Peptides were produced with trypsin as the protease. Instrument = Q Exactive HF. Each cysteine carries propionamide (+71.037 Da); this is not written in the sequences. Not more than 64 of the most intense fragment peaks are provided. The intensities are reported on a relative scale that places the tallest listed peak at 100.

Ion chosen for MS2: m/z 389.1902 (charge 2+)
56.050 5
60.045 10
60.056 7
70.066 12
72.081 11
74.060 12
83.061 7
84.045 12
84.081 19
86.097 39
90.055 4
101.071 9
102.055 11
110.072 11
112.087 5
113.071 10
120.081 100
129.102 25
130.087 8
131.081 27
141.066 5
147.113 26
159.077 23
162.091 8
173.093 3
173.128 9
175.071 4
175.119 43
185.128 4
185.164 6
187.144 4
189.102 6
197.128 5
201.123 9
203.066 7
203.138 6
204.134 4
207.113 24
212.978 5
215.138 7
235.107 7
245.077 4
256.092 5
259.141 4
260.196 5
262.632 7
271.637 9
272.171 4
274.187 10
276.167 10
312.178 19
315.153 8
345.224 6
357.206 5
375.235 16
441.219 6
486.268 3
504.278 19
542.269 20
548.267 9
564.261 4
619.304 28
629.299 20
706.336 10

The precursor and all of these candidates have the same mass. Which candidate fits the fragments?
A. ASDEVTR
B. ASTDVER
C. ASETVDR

ASDEVTR, labeled A. Count of matched b and y ions: 7 for A, 4 for B and 4 for C.

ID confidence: 99%
Labelled peaks: y1 (175.12), y2 (276.17), y3 (375.24), y4 (504.28), y5 (619.30), y6 (706.34), b2 (159.08), y2-17 (259.14), y4-18 (486.27), b2-18 (141.07), b3-18 (256.09), a2 (131.08), imm(S) (60.05), imm(V) (72.08), imm(T) (74.06), imm(E-18) (84.05), imm(E) (102.06), imm(R-17) (112.09)